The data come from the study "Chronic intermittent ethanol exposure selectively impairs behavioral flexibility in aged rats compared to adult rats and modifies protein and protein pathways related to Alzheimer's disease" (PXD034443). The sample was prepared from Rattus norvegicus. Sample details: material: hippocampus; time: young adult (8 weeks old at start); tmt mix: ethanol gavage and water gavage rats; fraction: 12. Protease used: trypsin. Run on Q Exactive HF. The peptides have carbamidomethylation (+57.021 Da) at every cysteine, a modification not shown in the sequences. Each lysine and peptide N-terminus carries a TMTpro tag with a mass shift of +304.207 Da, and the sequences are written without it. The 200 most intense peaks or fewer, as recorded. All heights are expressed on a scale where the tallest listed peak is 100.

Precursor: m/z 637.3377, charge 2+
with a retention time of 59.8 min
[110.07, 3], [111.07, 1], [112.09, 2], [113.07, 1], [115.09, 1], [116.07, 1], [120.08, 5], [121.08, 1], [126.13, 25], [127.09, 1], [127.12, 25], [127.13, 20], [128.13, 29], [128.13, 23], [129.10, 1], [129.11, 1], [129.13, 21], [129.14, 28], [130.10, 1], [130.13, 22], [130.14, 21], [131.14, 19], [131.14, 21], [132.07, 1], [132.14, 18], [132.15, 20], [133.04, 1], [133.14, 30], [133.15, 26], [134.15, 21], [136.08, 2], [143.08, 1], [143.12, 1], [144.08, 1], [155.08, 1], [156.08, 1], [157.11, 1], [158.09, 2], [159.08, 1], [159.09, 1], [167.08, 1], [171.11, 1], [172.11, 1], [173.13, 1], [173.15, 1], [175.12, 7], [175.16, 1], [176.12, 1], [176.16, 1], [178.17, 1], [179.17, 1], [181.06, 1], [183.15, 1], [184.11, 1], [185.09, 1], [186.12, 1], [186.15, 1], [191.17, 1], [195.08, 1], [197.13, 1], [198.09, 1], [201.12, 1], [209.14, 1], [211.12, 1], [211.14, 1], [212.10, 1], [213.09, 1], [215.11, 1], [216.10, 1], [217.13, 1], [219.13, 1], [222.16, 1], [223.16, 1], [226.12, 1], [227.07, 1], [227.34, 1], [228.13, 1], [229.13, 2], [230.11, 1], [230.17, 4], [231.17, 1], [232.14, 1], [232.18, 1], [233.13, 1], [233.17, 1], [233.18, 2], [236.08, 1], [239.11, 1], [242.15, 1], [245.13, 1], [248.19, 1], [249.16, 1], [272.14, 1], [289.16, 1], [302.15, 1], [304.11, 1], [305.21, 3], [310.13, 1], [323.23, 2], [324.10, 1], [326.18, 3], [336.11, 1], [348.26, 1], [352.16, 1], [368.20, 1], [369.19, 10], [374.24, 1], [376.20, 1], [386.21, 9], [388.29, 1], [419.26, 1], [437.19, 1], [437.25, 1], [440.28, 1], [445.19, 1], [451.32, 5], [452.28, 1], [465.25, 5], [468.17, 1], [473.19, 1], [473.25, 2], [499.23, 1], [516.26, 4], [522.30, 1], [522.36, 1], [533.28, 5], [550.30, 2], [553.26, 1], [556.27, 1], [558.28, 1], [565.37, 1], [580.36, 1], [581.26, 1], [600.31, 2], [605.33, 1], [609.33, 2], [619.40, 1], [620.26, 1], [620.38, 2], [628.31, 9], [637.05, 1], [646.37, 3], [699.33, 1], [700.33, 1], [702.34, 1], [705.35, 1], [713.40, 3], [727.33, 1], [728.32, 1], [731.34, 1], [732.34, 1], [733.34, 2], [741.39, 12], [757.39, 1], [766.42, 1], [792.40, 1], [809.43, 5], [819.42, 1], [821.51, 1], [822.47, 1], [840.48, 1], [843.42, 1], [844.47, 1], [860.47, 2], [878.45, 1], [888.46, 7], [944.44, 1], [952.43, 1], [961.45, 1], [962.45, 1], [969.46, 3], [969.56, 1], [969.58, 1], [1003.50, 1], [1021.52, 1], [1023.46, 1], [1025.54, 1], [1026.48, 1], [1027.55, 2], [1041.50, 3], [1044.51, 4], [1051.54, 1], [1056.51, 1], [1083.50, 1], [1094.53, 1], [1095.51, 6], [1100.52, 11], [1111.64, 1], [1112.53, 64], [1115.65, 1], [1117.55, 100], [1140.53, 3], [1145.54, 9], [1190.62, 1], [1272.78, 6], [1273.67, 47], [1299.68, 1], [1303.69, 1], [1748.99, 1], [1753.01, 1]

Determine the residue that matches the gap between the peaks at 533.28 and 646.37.
Taking the difference yields 113.09, in agreement with leucine or isoleucine (L/I), residue mass 113.08.

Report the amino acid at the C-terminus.
Arginine (R)

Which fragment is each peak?
p+ 1273.67, reporter 133.14, reporter 128.13, reporter 129.14, reporter 133.15, reporter 126.13, reporter 127.12, reporter 128.13, reporter 130.13, reporter 130.14, reporter 131.14, reporter 134.15, reporter 129.13, reporter 127.13, reporter 132.15, reporter 131.14, reporter 132.14, b3+ 741.39, y4-NH3+ 369.19, y4+ 386.21, b2+ 628.31, b4+ 888.46, y1+ 175.12, y7+ 809.43, b1+ 465.25, y5+ 533.28, imm F 120.08, y5-NH3+ 516.26, tag ion 305.21, y6+ 646.37, a3+ 713.40, a2+ 600.31, imm Y 136.08, a4+ 860.47, y1-NH3+ 158.09, imm R-NH3 112.09, int PGG 212.10, a1+ 437.25, y3-NH3+ 272.14, y2+ 232.14, y2-NH3+ 215.11, imm C(cam) 133.04, y3+ 289.16, y4-H2O+ 368.20, int FPG 302.15, y1-H2O+ 157.11, imm R 129.11, y7-NH3+ 792.40, y1+ isotope 176.12, imm F isotope 121.08

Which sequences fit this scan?
CYIFPGGR (prob. 99%)